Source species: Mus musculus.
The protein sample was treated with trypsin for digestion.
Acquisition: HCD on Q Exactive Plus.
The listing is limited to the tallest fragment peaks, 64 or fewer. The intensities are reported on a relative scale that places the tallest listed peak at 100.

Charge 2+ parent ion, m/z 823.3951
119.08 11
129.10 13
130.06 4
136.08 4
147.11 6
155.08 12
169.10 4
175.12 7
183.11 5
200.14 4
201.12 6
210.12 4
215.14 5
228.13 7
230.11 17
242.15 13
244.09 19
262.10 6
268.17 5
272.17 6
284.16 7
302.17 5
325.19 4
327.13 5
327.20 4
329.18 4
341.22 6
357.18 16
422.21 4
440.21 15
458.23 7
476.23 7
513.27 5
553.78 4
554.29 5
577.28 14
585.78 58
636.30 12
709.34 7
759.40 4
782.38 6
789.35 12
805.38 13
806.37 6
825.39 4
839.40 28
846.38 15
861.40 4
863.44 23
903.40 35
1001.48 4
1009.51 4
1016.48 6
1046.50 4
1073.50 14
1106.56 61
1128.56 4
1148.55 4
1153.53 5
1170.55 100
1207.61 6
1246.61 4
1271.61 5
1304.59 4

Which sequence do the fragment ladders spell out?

The precursor is at m/z 823.3951, its charge is 2+, and its neutral mass is 1644.776 Da.

y-ion series, C-terminus onward, starting at 19.018 (water plus a proton):
y1 175.12: +156.10 = R
y2 272.17: +97.05 = P
y ion 577.28: +305.11 = a gap, left open
y ion 789.35: +212.07 = tentatively D + P, order unknown
y ion 846.38: +57.03 = G
y ion 903.40: +57.02 = G
y ion 1016.48: +113.08 = L/I
y ion 1073.50: +57.02 = G
y ion 1170.55: +97.05 = P
y ion 1271.61: +101.06 = T
From: last y ion; to: whole peptide (MH+); difference: 374.17 = a gap, left open

Starting from a proton (1.007), the b series reads from the N-terminus:
b ion 262.10: +261.09 = tentatively C(+57.02) + T, or F + N, or M(+15.99) + N, order unknown
b ion 476.23: +214.13 = tentatively L/I + T, order unknown

Between the cleavages of b 262.10 and y 1271.61, by the precursor mass: 113.08 = L/I

The steps fix [261.09]LTPGLGG[212.07][305.11]PR, where a mass stands for residues that they leave open. Read L as L or I.

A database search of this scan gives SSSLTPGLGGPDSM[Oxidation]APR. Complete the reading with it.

Gap 261.09 -> SSS (261.096)
Gap 212.07 -> PD (212.080)
Gap 305.11 -> SM[Oxidation]A (305.105)
Peptide mass: 1644.778 Da (calculated).

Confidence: confident, 99%
Assigned peaks:
internal-PG: 155.08
internal-AP: 169.10
y1: 175.12
internal-SL-H2O: 183.11
internal-SL: 201.12
internal-LT: 215.14
internal-GLG: 228.13
b3-H2O: 244.09
b3: 262.10
internal-PGL: 268.17
y2: 272.17
internal-SLT-H2O: 284.16
internal-SLT: 302.17
internal-PGLG: 325.19
internal-GGPD: 327.13
b4-H2O: 357.18
b5-H2O: 458.23
b5: 476.23
y5-CH4SO: 513.27
y12-CH4SO++: 553.78
y12-CH4SO++ isotope: 554.29
y5: 577.28
y12++: 585.78
y13++: 636.30
y8-CH4SO: 782.38
y7: 789.35
y9-CH4SO: 839.40
y8: 846.38
y9: 903.40
y11-CH4SO: 1009.51
y10: 1016.48
y11: 1073.50
y12-CH4SO: 1106.56
y12-NH3: 1153.53
y12: 1170.55
y13-CH4SO: 1207.61
y13: 1271.61